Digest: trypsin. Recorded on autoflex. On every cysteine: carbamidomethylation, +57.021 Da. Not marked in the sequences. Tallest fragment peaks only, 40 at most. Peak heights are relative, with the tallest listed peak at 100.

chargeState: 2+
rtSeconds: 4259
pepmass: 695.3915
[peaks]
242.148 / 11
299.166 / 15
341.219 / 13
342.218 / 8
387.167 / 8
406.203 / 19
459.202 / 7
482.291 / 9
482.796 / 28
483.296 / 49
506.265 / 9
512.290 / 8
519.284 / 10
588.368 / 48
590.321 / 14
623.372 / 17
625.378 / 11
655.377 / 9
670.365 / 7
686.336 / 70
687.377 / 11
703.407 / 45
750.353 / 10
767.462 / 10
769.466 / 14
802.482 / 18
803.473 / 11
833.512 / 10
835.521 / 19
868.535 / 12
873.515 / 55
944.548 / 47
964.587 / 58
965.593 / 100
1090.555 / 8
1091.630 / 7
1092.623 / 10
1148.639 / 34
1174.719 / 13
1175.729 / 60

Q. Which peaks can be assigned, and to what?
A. {"406.203": "y4", "519.284": "y5 +I", "590.321": "y6 +A", "703.407": "y7 +L", "802.482": "y8 +V", "873.515": "y9 +A", "944.548": "y10 +A", "1091.630": "y11 +F", "1148.639": "y12 +G", "242.148": "b2 +LQ", "299.166": "b3 +G", "687.377": "b7", "670.365": "b7-17"}

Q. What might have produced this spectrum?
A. LQGFAAVLAIGSSR, 99%

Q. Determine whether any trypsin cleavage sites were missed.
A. No, none.